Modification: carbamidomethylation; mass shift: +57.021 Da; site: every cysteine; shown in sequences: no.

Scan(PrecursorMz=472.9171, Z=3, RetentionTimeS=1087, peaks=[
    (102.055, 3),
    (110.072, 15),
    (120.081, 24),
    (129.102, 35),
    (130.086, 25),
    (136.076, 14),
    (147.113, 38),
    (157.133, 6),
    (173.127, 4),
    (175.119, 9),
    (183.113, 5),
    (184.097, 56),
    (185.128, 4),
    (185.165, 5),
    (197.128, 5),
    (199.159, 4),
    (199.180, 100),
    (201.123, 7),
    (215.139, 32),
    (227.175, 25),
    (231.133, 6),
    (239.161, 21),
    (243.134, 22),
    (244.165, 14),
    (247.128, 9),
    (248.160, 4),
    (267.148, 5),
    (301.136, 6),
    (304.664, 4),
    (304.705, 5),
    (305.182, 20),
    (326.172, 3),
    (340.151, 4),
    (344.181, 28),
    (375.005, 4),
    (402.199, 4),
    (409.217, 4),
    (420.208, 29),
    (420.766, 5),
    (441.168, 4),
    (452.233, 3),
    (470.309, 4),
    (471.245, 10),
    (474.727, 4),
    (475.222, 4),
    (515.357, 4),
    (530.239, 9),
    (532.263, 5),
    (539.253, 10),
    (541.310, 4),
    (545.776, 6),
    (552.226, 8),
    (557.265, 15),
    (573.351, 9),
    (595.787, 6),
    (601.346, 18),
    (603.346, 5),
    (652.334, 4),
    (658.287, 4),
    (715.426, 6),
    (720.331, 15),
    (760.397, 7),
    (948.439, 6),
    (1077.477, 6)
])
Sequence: LILEK(+100.02)YHDGTK - 0.99
Modifications: succinylation on K5
Precursor mass error: -0.1 ppm
Intensity explained: 59%
Protein: 2',3'-cyclic-nucleotide 3'-phosphodiesterase (Cnp, P16330)
Location: 69-79
Organism: Mus musculus
Annotated peaks:
102.055 → imm E
110.072 → imm H
129.102 → y1-H2O
130.086 → y1-NH3
136.076 → imm Y
147.113 → y1
199.180 → a2
215.139 → int. LE-CO
227.175 → b2
231.133 → y2-NH3
243.134 → int. LE
248.160 → y2
305.182 → y3
402.199 → y4-H2O
420.208 → y4
471.245 → int. LEK(+100.02)
474.727 → y7 2+
530.239 → y8-H2O 2+
539.253 → y8 2+
557.265 → y5
595.787 → y9 2+
652.334 → y10 2+
658.287 → int. EK(+100.02)YH
720.331 → y6
948.439 → y7
1077.477 → y8

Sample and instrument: The biological source of the sample is Mus musculus. The sample: strain: C57BL/6; material: brain tissue; treatment: sham (saline injection); time: 3 days after surgery; extract: succinyllysine-enriched peptides. The protein sample was treated with trypsin for digestion. The measurements used Q Exactive HF as the mass spectrometer and HCD for fragmentation.